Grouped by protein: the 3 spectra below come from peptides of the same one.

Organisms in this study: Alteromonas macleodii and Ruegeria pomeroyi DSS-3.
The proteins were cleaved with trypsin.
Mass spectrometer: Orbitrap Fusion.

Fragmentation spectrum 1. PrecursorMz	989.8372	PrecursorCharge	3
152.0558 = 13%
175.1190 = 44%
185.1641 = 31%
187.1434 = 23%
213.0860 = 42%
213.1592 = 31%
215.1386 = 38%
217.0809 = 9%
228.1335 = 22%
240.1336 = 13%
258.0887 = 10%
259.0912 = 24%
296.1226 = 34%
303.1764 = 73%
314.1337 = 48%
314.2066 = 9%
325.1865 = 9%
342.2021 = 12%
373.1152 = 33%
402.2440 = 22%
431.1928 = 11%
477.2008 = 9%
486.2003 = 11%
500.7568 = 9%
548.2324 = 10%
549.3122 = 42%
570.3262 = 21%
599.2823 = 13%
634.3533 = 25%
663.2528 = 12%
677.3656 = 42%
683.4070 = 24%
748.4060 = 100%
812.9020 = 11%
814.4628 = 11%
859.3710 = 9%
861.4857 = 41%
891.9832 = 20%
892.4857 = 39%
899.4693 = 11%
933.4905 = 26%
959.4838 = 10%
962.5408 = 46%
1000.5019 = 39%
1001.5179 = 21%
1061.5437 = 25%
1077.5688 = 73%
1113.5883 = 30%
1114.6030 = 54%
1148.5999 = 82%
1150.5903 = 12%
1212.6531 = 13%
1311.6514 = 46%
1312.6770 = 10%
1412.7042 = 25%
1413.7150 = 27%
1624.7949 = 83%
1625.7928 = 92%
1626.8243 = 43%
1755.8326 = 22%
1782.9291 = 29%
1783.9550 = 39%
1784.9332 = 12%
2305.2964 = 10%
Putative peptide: TLVQGAIMEGLVMPDTYADTLAQFVGAR - 99%
Peak labels:
y1: 175.1190
int(LV-CO): 185.1641
a2: 187.1434
int(PD): 213.0860
int(LV): 213.1592
b2: 215.1386
int(DT): 217.0809
int(VQ): 228.1335
int(PDT-H2O): 296.1226
y3: 303.1764
int(PDT): 314.1337
b3: 314.2066
y4: 402.2440
int(IMEG): 431.1928
int(PDTYA): 548.2324
y5: 549.3122
b6: 570.3262
y6: 677.3656
b7: 683.4070
y7: 748.4060
y15(2+): 812.9020
b8: 814.4628
y8: 861.4857
y9: 962.5408
b10: 1000.5019
y10: 1077.5688
b11: 1113.5883
y11: 1148.5999
b12: 1212.6531
y12: 1311.6514
y13: 1412.7042
y13 M+1: 1413.7150
y15: 1624.7949
y15 M+1: 1625.7928
y16: 1755.8326

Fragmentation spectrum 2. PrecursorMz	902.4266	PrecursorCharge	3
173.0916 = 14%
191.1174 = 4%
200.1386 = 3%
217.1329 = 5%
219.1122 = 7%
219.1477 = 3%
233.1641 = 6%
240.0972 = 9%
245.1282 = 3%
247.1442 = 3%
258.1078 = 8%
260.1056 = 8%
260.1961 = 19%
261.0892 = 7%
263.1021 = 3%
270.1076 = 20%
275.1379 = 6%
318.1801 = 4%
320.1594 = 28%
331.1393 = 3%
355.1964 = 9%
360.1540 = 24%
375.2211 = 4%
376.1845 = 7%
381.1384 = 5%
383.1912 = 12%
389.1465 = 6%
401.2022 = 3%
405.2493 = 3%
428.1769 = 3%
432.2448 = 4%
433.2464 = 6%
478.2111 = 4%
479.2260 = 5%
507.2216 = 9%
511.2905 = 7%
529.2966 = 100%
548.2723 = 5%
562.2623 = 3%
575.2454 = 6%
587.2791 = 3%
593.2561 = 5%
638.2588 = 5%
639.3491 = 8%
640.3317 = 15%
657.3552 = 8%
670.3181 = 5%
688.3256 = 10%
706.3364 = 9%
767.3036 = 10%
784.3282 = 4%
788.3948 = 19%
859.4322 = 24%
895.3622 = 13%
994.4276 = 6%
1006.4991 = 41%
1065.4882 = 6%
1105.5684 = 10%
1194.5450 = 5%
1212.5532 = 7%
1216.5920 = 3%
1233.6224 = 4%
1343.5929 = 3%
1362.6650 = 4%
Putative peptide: TAFIDGTPFDFMEQVFAMQPGDLK - 99%
Peak labels:
b2: 173.0916
int(AF-CO): 191.1174
int(PF-CO): 217.1329
int(AF): 219.1122
int(VF-CO): 219.1477
int(EQ-H2O): 240.0972
int(PF): 245.1282
int(VF): 247.1442
int(EQ): 258.1078
int(MQ): 260.1056
y2: 260.1961
int(ME): 261.0892
int(FD): 263.1021
int(PGD): 270.1076
int(VFA): 318.1801
b3: 320.1594
int(PFD): 360.1540
y3: 375.2211
int(FID): 376.1845
int(PGDL): 383.1912
int(MEQ): 389.1465
a4: 405.2493
y4: 432.2448
b4: 433.2464
int(FAMQ): 478.2111
int(PFDF): 507.2216
y5-H2O: 511.2905
y5: 529.2966
b5: 548.2723
b6-H2O: 587.2791
int(PFDFM): 638.2588
y6-H2O: 639.3491
y6-NH3: 640.3317
y6: 657.3552
b7-H2O: 688.3256
b7: 706.3364
int(PFDFME): 767.3036
y7: 788.3948
y8: 859.4322
y9: 1006.4991
b10: 1065.4882
y10: 1105.5684
b11-H2O: 1194.5450
b11: 1212.5532
y11-NH3: 1216.5920
y11: 1233.6224
b12: 1343.5929
y12: 1362.6650

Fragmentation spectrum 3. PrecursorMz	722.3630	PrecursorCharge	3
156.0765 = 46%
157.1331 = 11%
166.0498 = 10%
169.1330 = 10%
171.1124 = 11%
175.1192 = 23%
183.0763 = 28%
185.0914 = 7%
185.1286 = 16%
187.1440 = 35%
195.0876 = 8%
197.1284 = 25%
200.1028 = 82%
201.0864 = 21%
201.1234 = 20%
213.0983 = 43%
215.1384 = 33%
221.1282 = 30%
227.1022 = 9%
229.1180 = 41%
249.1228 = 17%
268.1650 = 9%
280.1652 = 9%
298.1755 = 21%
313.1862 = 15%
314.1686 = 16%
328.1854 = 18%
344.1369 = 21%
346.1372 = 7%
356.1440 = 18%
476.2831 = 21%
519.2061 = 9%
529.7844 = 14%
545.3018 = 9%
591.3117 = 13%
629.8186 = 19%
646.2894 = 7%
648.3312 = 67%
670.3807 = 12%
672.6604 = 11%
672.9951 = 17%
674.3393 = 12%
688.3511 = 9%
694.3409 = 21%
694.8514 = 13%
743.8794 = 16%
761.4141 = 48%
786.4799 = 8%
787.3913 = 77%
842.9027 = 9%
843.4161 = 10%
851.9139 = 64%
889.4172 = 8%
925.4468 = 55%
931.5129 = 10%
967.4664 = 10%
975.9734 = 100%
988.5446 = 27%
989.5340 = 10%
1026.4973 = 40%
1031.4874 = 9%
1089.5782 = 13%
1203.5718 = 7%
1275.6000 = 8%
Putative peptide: ITTFESVEAELRDELAGER - 99%
Peak labels:
int(LA-CO): 157.1331
y1: 175.1192
int(EA-H2O): 183.0763
int(LA): 185.1286
a2: 187.1440
b2-H2O: 197.1284
int(EA): 201.0864
int(VE-CO): 201.1234
b2: 215.1384
int(TF-CO): 221.1282
int(VE): 229.1180
int(TF): 249.1228
b3-H2O: 298.1755
int(AEL): 314.1686
y9(2+): 529.7844
y5: 545.3018
y11(2+): 629.8186
y6: 674.3393
y12(2+): 694.3409
y13(2+): 743.8794
y14(2+): 787.3913
y15-H2O(2+): 842.9027
y15(2+): 851.9139
b8-H2O: 889.4172
y16(2+): 925.4468
y17-NH3(2+): 967.4664
y17(2+): 975.9734
y18(2+): 1026.4973

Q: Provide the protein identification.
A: PpiC domain-containing protein (SPO2145, Q5LRI3, Ruegeria pomeroyi).

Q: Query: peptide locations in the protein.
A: TLVQGAIMEGLVMPDTYADTLAQFVGAR (158-185), ITTFESVEAELRDELAGER (356-374), TAFIDGTPFDFMEQVFAMQPGDLK (518-541).

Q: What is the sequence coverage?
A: 71 of its 614 residues (12%).